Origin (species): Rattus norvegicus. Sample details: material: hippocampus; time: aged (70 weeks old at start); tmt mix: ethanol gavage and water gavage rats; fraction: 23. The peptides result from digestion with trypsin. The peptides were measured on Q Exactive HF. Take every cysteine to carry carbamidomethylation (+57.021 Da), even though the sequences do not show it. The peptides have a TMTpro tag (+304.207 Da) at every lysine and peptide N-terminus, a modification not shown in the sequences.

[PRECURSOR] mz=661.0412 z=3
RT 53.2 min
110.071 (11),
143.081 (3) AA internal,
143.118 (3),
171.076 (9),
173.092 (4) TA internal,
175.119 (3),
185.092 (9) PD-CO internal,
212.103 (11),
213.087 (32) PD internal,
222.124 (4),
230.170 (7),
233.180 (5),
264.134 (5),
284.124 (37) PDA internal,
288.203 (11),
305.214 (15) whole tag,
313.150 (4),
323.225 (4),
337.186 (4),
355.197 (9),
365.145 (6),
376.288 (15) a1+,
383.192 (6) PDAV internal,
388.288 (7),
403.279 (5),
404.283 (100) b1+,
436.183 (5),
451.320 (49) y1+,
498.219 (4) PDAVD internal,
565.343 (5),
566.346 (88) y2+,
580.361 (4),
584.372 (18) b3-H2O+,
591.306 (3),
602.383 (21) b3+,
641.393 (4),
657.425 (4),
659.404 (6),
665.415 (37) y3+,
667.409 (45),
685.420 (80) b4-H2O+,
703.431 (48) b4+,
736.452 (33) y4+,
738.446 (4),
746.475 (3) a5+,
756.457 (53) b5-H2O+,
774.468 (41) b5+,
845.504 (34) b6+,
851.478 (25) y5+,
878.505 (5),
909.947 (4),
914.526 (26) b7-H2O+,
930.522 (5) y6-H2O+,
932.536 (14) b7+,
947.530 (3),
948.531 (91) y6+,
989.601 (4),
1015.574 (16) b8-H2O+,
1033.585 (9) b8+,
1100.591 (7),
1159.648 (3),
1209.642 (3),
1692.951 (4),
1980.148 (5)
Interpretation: VPTTAASTPDAVDK
Conf.: high
Formula: C74[13C]14H147N17[15N]4O29 | Monoisotopic mass: 1980.1025 Da | Mass error: -0.4 ppm | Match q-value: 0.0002 | Protein's organism: Rattus norvegicus | Order taken from the database: P2-T3